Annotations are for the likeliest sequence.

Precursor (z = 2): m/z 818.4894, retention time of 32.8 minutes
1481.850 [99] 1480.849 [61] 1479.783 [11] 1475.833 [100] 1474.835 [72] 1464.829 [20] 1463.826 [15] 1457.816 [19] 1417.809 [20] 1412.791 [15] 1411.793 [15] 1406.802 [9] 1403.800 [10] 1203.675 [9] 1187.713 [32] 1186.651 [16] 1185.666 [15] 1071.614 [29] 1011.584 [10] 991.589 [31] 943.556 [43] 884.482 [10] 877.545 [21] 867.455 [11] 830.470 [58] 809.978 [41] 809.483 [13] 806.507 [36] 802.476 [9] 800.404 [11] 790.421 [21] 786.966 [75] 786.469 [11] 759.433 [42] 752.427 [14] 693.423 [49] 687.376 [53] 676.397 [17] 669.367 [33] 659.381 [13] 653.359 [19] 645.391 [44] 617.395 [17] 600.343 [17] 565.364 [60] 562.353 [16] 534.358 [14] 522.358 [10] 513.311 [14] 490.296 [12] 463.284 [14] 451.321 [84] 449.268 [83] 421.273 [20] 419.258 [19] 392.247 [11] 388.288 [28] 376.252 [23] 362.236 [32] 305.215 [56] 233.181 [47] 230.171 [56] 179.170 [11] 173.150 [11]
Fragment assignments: {"cleaved tag": 305.215, "b(1)": 362.236, "a(2)": 421.273, "b(2)": 449.268, "y(1)": 451.321, "y(2)": 565.364, "a(4)": 617.395, "b(4)": 645.391, "y(3)-NH3": 676.397, "y(3)": 693.423, "b(5)": 759.433, "a(6)": 802.476, "y(4)": 806.507, "precursor-H2O++": 809.483, "precursor-NH3++": 809.978, "b(6)": 830.470, "y(5)": 877.545, "b(7)": 943.556, "y(6)": 991.589, "b(8)": 1071.614, "b(9)": 1185.666, "y(8)": 1187.713}
Assignment: [TMTpro]-GSPVNALQNK[TMTpro]
Estimated probability: 0.99
Alternative assignments: none
Molecular formula: C59[13C]14H124N16[15N]4O21
Monoisotopic mass: 1634.9601 Da
Share of listed intensity explained: 44%
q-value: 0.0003
Protein match: THO complex subunit 2 (THOC2, Q8NI27)
Position in protein: 406-415
Species: Homo sapiens
Precursor neutral mass: 1634.964 Da
Residues whose order the peaks leave open: P3-V4

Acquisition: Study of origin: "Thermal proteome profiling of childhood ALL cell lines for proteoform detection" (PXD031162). This sample is of Homo sapiens origin. The sample: material: cells; health: childhood B cell precursor acute lymphoblastic leukemia; extract: soluble protein after heat treatment; fraction: 57. Peptides were generated by digestion with trypsin. Which instrument and fragmentation? Q Exactive HF and HCD.